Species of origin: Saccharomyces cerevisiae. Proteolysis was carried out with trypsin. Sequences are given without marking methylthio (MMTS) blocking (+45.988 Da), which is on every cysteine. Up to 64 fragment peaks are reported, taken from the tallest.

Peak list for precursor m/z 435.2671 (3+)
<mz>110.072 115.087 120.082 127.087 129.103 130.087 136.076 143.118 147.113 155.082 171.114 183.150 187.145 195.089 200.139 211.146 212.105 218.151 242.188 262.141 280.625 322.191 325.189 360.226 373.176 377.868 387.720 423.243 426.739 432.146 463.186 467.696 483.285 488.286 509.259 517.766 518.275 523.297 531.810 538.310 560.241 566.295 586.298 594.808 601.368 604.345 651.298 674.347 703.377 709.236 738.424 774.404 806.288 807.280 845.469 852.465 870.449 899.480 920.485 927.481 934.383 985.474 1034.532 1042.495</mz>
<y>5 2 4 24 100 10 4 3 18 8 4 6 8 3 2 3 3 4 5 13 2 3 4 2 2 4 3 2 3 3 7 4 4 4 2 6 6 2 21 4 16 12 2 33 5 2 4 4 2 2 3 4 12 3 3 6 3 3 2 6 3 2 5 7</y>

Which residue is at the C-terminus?
Lysine (K).

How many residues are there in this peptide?
Number of residues: 12.

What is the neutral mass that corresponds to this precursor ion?
1302.779 Da, the result of (m/z minus 1.00728) times 3.

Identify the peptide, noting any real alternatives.
LKPLNHLQAAAK
Conf.: 0.99

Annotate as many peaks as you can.
110.072 = Imm-H, 129.103 = y1-H2O, 130.087 = y1-NH3, 147.113 = y1, 200.139 = y2-H2O, 218.151 = y2, 242.188 = b2, 360.226 = y4, 426.739 = y8^2, 483.285 = y9^2, 488.286 = y5, 523.297 = y10-NH3^2, 531.810 = y10^2, 601.368 = y6, 738.424 = y7, 852.465 = y8

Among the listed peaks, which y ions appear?
y1, y2, y4, y5, y6, y7, y8, y9 and y10.

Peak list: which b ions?
b2.